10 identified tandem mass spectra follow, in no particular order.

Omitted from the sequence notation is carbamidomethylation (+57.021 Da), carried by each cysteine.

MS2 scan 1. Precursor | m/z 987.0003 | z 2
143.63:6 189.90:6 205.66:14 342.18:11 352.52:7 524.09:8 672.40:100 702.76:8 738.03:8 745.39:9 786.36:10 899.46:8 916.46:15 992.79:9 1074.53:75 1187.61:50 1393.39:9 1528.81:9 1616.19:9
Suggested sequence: LSEDPMLLSAEDPTSVLR (0.90)
Assigned peaks:
y6 672.40
y10 1074.53
y11 1187.61
y8 916.46
int. PML 342.18
b7 786.36
y14 1528.81
b8 899.46

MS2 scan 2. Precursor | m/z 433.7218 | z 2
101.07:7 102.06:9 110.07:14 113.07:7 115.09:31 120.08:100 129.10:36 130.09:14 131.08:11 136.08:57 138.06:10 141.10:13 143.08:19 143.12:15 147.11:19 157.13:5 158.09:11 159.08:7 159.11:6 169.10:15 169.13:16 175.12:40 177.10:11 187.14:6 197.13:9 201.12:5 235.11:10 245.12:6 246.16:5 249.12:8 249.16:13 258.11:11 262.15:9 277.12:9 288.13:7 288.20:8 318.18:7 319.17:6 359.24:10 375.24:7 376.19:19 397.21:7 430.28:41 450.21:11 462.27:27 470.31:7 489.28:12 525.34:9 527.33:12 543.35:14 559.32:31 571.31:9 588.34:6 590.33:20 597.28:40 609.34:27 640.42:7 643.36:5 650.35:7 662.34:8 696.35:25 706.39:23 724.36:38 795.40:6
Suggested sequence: AADFSISR (0.99)
Assigned peaks:
imm(F) 120.08
y1 175.12
y6 724.36
a2 115.09
y5 609.34
y4 462.27
b2 143.08
b3 258.11
y1-NH3 158.09
y2 262.15
y3 375.24
y2-NH3 245.12
y7 795.40

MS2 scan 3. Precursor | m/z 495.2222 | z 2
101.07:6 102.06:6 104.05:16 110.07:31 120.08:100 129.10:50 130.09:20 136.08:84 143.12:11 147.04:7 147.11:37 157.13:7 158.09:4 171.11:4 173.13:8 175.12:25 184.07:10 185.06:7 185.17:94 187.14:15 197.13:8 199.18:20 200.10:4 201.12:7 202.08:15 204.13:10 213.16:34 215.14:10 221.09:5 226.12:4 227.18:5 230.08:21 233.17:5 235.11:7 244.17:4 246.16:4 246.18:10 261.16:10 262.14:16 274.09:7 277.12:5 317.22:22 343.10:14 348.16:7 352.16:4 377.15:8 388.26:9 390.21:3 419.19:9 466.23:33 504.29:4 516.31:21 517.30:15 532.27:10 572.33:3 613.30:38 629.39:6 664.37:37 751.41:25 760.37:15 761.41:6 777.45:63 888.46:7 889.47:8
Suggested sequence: NDFFGFDK (0.99)
Assigned peaks:
imm(F) 120.08
y1-H2O 129.10
y5 613.30
y1 147.11
y4 466.23
b2 230.08
y1-NH3 130.09
y2 262.14
y6 760.37
a2 202.08
b3 377.15
int. FFG 352.16

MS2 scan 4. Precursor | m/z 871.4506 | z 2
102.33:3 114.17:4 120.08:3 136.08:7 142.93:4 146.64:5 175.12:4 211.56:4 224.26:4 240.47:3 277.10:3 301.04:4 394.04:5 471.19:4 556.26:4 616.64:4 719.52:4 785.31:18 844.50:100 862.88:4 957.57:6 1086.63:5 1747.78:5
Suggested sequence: (pyro)-QIMDGQELPAGVVVFR (0.90)
Assigned peaks:
y8 844.50
b7 785.31
y10 1086.63
b4 471.19
y1 175.12
imm(F) 120.08

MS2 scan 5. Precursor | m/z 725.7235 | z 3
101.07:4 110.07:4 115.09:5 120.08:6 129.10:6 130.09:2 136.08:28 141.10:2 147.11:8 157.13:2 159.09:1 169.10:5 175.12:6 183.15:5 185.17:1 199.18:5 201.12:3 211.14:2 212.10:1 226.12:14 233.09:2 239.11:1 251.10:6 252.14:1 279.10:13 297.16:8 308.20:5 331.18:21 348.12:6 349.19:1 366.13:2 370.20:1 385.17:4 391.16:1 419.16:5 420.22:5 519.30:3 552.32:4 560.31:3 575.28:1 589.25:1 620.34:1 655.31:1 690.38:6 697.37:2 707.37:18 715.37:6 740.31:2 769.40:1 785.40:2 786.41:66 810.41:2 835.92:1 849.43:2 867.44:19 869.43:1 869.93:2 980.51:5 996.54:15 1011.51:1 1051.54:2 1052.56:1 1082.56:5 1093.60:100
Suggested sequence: HTSLLYAPQAPPLPEAAAATR (0.90)
Assigned peaks:
y11 1093.60
b7 786.41
imm(Y) 136.08
y10 996.54
int. PQ 226.12
int. APQ 297.16
b6 715.37
y1 175.12
int. PL-CO 183.15
int. AP 169.10
b10 1082.56
int. PPL 308.20
imm(Q) 101.07
imm(H) 110.07
b5 552.32
int. SL 201.12
y6 560.31
b6-H2O 697.37
int. AP-CO 141.10
int. PL 211.14
b2 239.11
b9 1011.51
y8-NH3 769.40
b6-H2O^2 349.19

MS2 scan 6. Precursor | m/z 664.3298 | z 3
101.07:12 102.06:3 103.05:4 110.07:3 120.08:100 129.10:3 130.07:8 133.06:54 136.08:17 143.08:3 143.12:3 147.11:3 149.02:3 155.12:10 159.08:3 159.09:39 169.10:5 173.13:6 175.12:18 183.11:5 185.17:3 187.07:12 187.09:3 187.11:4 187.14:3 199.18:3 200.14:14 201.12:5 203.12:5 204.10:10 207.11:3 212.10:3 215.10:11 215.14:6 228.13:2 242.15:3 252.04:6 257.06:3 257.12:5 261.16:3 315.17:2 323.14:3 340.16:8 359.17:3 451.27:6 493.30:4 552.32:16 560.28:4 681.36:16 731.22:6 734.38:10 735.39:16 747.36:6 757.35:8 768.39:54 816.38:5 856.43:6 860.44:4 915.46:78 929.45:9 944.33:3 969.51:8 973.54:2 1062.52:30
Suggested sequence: VDADTLSNLFFSETYLR (0.99)
Assigned peaks:
imm(F) 120.08
y7 915.46
y6 768.39
y8 1062.52
y1 175.12
imm(Y) 136.08
y4 552.32
y5 681.36
int. NL-CO 200.14
int. DA 187.07
b2 215.10
b9 929.45
int. LS-CO 173.13
y3 451.27
int. TL 215.14
int. LS-H2O 183.11
b8 816.38
int. LS 201.12
a2 187.11
int. TL-CO 187.14
imm(E) 102.06
int. LSN 315.17
int. NL 228.13

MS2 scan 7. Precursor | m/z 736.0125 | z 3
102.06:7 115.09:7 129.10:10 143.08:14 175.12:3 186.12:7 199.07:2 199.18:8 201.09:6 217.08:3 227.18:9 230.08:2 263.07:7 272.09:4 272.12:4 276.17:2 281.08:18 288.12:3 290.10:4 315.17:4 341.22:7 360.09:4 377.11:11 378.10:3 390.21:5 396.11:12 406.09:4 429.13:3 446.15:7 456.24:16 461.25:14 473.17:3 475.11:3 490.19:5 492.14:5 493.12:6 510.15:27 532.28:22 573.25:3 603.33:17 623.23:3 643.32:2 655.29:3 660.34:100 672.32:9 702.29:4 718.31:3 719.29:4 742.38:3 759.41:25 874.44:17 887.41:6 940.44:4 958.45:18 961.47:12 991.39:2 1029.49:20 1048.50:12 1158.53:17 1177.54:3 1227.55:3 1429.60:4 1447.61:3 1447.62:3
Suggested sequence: AAEGKPSTSEAESSDVGAAANTR (0.99)
Assigned peaks:
y7 660.34
y8 759.41
y5 532.28
b11 1029.49
b10 958.45
y6 603.33
b12 1158.53
y9 874.44
b2 143.08
y4 461.25
y11 1048.50
y10 961.47
a2 115.09
imm(E) 102.06
int. GK 186.12
int. AE 201.09
y3 390.21
int. EGK 315.17
b3 272.12
int. SSD 290.10
int. SSD-H2O 272.09
b15-H2O 1429.60
b10-H2O 940.44
int. SE 217.08
y1 175.12
b8 742.38
int. PSTSEA 573.25
y12 1177.54
b15 1447.62
b13-H2O 1227.55
int. SEA 288.12
y2 276.17
y7-NH3 643.32
int. SE-H2O 199.07

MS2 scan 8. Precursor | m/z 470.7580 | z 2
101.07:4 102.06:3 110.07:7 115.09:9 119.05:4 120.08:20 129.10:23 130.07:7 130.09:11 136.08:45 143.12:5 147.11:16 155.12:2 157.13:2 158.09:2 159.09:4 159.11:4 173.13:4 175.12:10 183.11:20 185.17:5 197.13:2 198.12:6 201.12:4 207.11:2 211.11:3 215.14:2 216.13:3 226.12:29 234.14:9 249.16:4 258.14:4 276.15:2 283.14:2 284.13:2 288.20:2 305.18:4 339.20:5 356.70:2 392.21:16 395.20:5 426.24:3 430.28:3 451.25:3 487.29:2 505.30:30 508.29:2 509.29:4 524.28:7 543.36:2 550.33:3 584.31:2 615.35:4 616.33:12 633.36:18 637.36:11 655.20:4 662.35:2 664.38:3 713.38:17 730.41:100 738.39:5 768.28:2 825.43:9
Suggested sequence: (pyro)-QVPQLSASK (0.99)
Assigned peaks:
y7 730.41
y5 505.30
int. PQ 226.12
y1-H2O 129.10
a2 183.11
y6 633.36
y7-NH3 713.38
y4 392.21
y1 147.11
y6-NH3 616.33
y1-NH3 130.09
y2 234.14
int. PQ-CO 198.12
int. PQL 339.20
y3 305.18
imm(Q) 101.07
int. LS-CO 173.13
int. LS 201.12
y6-H2O 615.35
y2-H2O 216.13
b2 211.11
int. PQLS 426.24
int. VP 197.13
int. PQLSAS 584.31
y7-H2O^2 356.70

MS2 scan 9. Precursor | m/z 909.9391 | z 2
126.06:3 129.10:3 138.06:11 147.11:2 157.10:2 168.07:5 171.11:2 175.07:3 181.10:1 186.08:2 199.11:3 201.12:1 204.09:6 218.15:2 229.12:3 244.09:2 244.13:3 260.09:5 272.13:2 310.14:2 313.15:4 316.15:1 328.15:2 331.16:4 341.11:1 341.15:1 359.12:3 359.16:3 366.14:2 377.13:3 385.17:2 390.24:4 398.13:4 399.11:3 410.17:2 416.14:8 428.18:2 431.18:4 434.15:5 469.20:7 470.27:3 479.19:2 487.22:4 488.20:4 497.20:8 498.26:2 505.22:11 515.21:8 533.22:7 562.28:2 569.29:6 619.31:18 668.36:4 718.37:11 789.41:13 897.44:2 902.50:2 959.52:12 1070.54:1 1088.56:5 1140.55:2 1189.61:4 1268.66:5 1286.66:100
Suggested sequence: SSSDGVPTEGLAVGGDTAAK (0.99)
Assigned peaks:
y14 1286.66
y7 619.31
y9 789.41
y11 959.52
a6 505.22
y8 718.37
b5-H2O 416.14
b6-H2O 515.21
b6 533.22
int. PTEGLA 569.29
b5 434.15
y12 1088.56
int. SDG 260.09
y14-H2O 1268.66
y13 1189.61
y4 390.24
b2 175.07
int. SDGV 359.16
y1-H2O 129.10
b4 377.13
b4-H2O 359.12
int. TAA 244.13
int. PT 199.11
y6 562.28
y10 902.50
int. PTE-H2O 310.14
int. PTE 328.15
int. GV 157.10
int. DGV 272.13
int. PTEG 385.17
b3-H2O 244.09
y1 147.11
y2 218.15
int. GL 171.11
int. PT-H2O 181.10
y2-NH3 201.12

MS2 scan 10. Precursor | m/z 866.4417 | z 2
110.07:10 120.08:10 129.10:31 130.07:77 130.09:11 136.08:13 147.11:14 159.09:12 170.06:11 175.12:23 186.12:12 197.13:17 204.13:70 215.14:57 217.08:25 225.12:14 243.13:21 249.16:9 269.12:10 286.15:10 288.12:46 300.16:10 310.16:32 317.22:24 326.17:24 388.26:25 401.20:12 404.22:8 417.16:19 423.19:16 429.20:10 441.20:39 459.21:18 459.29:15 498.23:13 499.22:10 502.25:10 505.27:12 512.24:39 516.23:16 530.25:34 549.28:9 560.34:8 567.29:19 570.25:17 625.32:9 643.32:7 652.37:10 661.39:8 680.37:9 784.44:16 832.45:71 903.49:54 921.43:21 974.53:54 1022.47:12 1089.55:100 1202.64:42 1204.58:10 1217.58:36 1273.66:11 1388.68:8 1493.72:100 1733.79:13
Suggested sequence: EITDALDAAGNTTAAIGK (0.99)
Assigned peaks:
y12 1089.55
y9 832.45
y2 204.13
a2 215.14
y11 974.53
y10 903.49
int. TDA 288.12
y13 1202.64
b4-H2O 441.20
b5-H2O 512.24
b5 530.25
y1-H2O 129.10
int. TD 217.08
y4 388.26
b3-H2O 326.17
y3 317.22
b2 243.13
b4 459.21
y5 459.29
y1 147.11
b2-H2O 225.12
y2-H2O 186.12
int. ITDA 401.20
y14 1273.66
y1-NH3 130.09
int. DAL 300.16
a5 502.25
b6-H2O 625.32
y6 560.34
y7 661.39
b6 643.32

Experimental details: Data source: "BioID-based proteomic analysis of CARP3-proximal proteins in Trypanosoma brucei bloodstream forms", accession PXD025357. Origin (species): Trypanosoma brucei. Enzyme used for proteolysis: trypsin. The experiment used Q Exactive as its mass spectrometer. Fragment peaks have been charge-reduced to 1+ wherever their charge could be determined.